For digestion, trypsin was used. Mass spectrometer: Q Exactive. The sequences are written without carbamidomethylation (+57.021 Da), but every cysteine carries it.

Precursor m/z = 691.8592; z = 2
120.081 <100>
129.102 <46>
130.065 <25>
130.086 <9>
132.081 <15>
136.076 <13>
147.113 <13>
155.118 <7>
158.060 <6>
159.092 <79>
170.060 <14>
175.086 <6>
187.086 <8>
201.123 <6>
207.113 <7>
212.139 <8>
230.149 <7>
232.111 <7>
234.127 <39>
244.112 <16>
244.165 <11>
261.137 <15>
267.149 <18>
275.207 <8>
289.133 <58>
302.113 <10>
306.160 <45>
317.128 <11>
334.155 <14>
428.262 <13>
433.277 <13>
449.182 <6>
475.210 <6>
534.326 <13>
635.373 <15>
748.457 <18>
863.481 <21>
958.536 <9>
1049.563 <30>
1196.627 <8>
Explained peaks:
y1	147.113
y2	275.207
y4	433.277
y5	534.326
y6	635.373
y7	748.457
y8	863.481
y9	1049.563
y10	1196.627
b2	334.155
y1-H2O	129.102
y1-NH3	130.086
a2	306.160
int. TK-H2O	212.139
int. TK	230.149
int. WD	302.113
int. FWD	449.182
immonium F	120.081
immonium W	159.092
Possible identities: {"WFWDLTTGTKK": "99%"}
Mods: none | Elemental formula: C67H95N15O17 | Calculated monoisotopic mass: 1381.7030 Da | Mass error: +0.6 ppm | Intensity explained: 60% | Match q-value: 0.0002 | Measured neutral mass: 1381.704 Da